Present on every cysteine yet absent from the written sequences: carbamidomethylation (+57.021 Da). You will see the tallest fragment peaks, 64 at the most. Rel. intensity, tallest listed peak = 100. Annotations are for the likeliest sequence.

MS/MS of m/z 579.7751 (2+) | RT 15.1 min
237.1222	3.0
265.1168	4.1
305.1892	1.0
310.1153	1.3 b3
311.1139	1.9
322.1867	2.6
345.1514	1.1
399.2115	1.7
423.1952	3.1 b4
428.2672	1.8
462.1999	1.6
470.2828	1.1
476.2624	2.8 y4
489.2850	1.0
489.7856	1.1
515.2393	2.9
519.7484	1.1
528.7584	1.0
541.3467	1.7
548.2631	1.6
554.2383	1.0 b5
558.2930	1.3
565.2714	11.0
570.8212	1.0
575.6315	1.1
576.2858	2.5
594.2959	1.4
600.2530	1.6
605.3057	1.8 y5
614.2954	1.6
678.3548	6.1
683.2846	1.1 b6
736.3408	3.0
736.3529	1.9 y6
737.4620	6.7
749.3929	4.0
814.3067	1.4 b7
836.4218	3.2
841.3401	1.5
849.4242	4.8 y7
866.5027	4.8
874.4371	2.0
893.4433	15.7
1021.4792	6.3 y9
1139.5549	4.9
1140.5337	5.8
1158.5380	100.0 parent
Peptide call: HGDLMEMVAR
Match probability: 90%
Calculated monoisotopic mass: 1157.5321 Da
Error: +3.0 ppm
Bond coverage: 6 of 9
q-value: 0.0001
Another precursor seems to contribute: TYGSALGADFR (2+), giving 265.1168 -> b2 | 322.1867 -> y2 | 565.2714 -> y5 | 678.3548 -> y6 | 749.3929 -> y7 | 836.4218 -> y8 | 893.4433 -> y9

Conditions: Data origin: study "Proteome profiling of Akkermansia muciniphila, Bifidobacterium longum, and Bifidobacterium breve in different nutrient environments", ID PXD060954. The sample originates from Akkermansia muciniphila ATCC BAA-835. The sample: strain: ATCC BAA-835; treatment: monoculture; medium: BHI base medium; material: cell pellet; time: 24 h. Peptides were generated by digestion with trypsin. The peptides were measured on timsTOF Pro.